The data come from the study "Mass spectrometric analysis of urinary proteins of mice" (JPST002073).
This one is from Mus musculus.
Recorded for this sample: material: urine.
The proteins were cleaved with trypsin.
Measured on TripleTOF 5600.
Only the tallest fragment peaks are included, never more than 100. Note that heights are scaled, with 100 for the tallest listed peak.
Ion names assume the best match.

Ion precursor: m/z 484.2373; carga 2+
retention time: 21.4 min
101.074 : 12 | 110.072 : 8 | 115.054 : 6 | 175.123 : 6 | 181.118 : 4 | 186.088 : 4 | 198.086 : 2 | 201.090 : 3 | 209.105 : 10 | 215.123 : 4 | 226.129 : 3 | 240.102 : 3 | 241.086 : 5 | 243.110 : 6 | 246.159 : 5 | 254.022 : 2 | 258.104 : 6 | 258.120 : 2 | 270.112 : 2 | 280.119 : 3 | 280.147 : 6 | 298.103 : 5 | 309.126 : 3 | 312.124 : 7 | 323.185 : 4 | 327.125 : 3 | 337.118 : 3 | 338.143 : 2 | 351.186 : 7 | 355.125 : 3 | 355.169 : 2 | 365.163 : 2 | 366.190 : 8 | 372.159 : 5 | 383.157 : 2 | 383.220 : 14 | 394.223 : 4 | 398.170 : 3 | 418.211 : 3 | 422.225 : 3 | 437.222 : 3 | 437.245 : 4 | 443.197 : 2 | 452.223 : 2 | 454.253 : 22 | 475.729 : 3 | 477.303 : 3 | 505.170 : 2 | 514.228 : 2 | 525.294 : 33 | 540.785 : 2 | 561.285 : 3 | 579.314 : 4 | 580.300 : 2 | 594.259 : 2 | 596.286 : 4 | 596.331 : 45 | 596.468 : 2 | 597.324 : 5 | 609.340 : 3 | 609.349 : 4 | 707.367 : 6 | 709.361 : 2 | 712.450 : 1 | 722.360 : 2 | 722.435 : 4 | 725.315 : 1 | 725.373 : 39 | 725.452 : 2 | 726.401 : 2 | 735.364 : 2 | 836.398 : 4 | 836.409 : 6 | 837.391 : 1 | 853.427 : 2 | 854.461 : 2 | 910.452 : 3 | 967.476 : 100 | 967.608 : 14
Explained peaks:
| m/z | ion |
|---|---|
| 110.07 | imm H |
| 175.12 | y1 |
| 186.09 | b2 |
| 246.16 | y2 |
| 312.12 | b4-H2O |
| 366.19 | y3-NH3 |
| 383.22 | y3 |
| 437.22 | y4-NH3 |
| 454.25 | y4 |
| 475.73 | prec-NH3 2+ |
| 514.23 | b6 |
| 967.48 | prec |
Best hit: QGSGSPAHAR
Confidence: 0.70
Other possibilities: QGGSSPAHAR, 0.15
Two adjacent residues could be the other way round.
Precursor neutral mass: 966.460 Da